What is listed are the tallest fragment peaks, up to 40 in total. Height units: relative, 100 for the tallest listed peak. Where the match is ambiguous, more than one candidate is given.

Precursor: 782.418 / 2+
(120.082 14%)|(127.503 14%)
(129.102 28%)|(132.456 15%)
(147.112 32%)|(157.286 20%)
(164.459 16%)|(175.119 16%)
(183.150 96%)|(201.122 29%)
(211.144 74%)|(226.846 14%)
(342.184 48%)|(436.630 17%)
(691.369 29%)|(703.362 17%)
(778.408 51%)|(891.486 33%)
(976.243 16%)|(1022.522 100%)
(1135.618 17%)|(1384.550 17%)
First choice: ISMPIMISPTAFQK (secure, 99%)
PTMs: none; Intensity explained: 77%; Cleavages seen: 7 of 13; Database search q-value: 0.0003; Stretches of unproven order: I1-S2, M3-P4, P9-Q13
Marked peaks: 120.082: Imm-F, 129.102: y1-H2O, 147.112: y1, 183.150: int. PI-CO, 201.122: b2, 211.144: int. PI, 342.184: int. MPI, 691.369: y6, 778.408: y7, 891.486: y8, 1022.522: y9, 1135.618: y10

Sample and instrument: The sample was obtained from Brachypodium distachyon. Conditions of this sample: material: leaf; health: healthy; extract: co-immunoprecipitation eluate, in-gel trypsin digest. Digestion: trypsin. The data come from Q Exactive HF. Peaks come from MaxQuant's processed lists, in which most multiply charged fragments are given as 1+.